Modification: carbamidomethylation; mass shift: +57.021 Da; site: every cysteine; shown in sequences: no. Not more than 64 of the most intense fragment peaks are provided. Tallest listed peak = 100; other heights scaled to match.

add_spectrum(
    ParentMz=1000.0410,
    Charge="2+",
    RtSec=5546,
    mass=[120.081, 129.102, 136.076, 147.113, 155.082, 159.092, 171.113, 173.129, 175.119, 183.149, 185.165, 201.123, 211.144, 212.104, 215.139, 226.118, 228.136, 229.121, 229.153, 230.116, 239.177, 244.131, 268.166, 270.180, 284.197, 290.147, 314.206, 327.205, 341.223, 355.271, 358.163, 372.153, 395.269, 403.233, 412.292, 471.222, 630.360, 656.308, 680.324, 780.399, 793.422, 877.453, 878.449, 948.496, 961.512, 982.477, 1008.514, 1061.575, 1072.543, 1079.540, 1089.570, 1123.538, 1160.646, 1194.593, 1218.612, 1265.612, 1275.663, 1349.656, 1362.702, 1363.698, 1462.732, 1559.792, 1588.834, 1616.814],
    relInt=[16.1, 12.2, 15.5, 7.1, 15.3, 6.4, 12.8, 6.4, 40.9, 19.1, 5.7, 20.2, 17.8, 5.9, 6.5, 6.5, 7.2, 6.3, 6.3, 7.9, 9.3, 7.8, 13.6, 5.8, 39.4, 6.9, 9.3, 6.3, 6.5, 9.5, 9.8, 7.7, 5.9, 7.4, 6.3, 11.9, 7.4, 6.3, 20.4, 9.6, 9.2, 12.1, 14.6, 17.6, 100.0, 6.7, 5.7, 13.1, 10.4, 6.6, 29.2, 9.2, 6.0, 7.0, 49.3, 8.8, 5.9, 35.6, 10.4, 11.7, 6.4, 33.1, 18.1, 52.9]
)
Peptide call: LGLIGPVMEQPAYNIIDR (prob. 0.99)
Modifications: none
Monoisotopic mass: 1998.0608 Da
Mass error: +3.3 ppm
Cleavages seen: 11 of 17
Precursor neutral mass: 1998.067 Da
Residues the ladder does not order: L1-G2, I4-V7, P11-A12, N14-I15
Identified fragments:
ion	m/z
y8	961.512
y10	1218.612
y1	175.119
b3	284.197
y11	1349.656
y9	1089.570
Imm-Y	136.076
int. IGP	268.166
b2	171.113
y9-NH3	1072.543
y6	793.422
y3	403.233
y5	630.360
y2	290.147

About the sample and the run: Taxon: Sporothrix sp. The proteins were cleaved with trypsin. Spectra were acquired by HCD fragmentation; the instrument was Orbitrap Exploris 480.